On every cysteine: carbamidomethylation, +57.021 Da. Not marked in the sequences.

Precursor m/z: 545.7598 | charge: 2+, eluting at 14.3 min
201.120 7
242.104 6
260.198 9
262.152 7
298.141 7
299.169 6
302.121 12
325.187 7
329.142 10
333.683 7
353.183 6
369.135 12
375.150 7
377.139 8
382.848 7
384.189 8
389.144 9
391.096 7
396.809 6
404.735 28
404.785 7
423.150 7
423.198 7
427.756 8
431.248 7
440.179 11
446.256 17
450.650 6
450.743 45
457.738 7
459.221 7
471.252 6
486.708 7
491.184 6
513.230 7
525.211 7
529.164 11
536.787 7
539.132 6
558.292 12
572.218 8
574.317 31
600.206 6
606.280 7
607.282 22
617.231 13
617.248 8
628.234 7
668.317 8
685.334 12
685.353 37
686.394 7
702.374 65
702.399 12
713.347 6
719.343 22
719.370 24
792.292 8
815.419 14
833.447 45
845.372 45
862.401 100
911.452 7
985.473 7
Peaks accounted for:
- y(4), 446.26
- y(5), 574.32
- y(6), 702.37
- y(7), 862.40
- b(3), 389.14
- y(6)-NH3, 685.35
- y(7)-NH3, 845.37
- y(7)-NH3(2+), 423.20
- b(5)-NH3, 628.23
- a(2), 201.12
- int QEA, 329.14
Proposed peptide: DLCQQEAVK (confidence 99%)
Modified residues: only the fixed ones
Precursor error: -6.8 ppm
Bond coverage: 4 of 8
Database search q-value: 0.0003
Source protein: Protein disulfide-isomerase A5 (PDIA5, Q2KIL5)
Observed mass: 1089.505 Da
Order not shown by the fragments: D1-L2, E6-K9

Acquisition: organism=Bos taurus. The digestion used trypsin. Run on timsTOF.